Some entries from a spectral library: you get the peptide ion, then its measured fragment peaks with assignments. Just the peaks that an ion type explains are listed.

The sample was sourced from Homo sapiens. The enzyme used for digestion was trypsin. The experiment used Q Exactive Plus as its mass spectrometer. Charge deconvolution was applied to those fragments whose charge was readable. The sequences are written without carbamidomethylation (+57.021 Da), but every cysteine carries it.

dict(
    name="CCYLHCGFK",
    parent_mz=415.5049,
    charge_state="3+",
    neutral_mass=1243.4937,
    peak_list=[(110.071,100.0,"imm(H)"),(120.081,55.2,"imm(F)"),(129.102,69.6,"y(1)-H2O"),(130.086,42.9,"y(1)-NH3"),(133.043,69.3,"a(1)"),(136.075,75.0,"imm(Y)"),(147.113,44.1,"y(1)"),(176.103,5.6,"y(3) 2+"),(218.059,13.7,"internal-CG"),(251.149,11.3,"internal-LH"),(294.180,11.1,"y(2)"),(296.106,28.7,"internal-CY-CO"),(298.096,17.3,"internal-HC"),(321.068,13.9,"b(2)"),(324.100,6.2,"internal-CY"),(351.202,12.9,"y(3)"),(355.117,5.8,"internal-HCG"),(365.127,10.4,"internal-CGF"),(484.128,15.4,"b(3)"),(502.186,6.1,"internal-HCGF"),(511.232,45.5,"y(4)"),(648.292,82.0,"y(5)"),(761.373,42.4,"y(6)")]
)
Certainty: 99%

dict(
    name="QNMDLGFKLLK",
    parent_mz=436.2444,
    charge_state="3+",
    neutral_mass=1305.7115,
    peak_list=[(101.071,13.9,"a(1)"),(104.053,30.1,"imm(M)"),(120.080,63.0,"imm(F)"),(129.102,100.0,"y(1)-H2O"),(130.086,41.7,"y(1)-NH3"),(147.112,39.2,"y(1)"),(225.097,8.9,"b(2)-H2O"),(226.083,11.7,"b(2)-NH3"),(260.195,13.7,"y(2)"),(286.137,6.0,"internal-DLG"),(356.137,4.0,"b(3)-H2O"),(373.281,20.6,"y(3)"),(446.273,18.0,"internal-LGFK"),(471.162,28.1,"b(4)-H2O"),(501.373,13.4,"y(4)"),(705.464,58.0,"y(6)"),(818.543,16.2,"y(7)")]
)
Certainty: 99%

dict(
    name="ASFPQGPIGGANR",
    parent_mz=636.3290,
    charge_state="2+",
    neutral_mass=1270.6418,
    peak_list=[(101.072,3.6,"imm(Q)"),(120.082,53.3,"imm(F)"),(141.066,1.5,"b(2)-H2O"),(155.082,1.1,"internal-GP"),(159.077,2.8,"b(2)"),(175.120,4.9,"y(1)"),(186.088,1.1,"internal-QG"),(198.125,7.0,"internal-PQ-CO"),(217.134,2.1,"internal-FP-CO"),(226.120,28.5,"internal-PQ"),(245.130,1.2,"internal-FP"),(283.141,8.8,"internal-PQG"),(288.135,7.4,"b(3)-H2O"),(289.166,1.1,"y(2)"),(325.188,1.1,"internal-GPIG"),(360.200,1.1,"y(3)"),(373.189,1.3,"internal-FPQ"),(417.222,4.5,"y(4)"),(457.221,1.3,"y(5)-NH3"),(474.244,16.2,"y(5)"),(587.329,2.4,"y(6)"),(667.356,1.3,"y(7)-NH3"),(684.382,29.0,"y(7)"),(724.380,3.3,"y(8)-NH3"),(741.403,77.4,"y(8)"),(852.435,9.6,"y(9)-NH3"),(869.461,20.1,"y(9)"),(949.490,22.5,"y(10)-NH3"),(966.515,100.0,"y(10)"),(1113.586,9.1,"y(11)")]
)
Certainty: 99%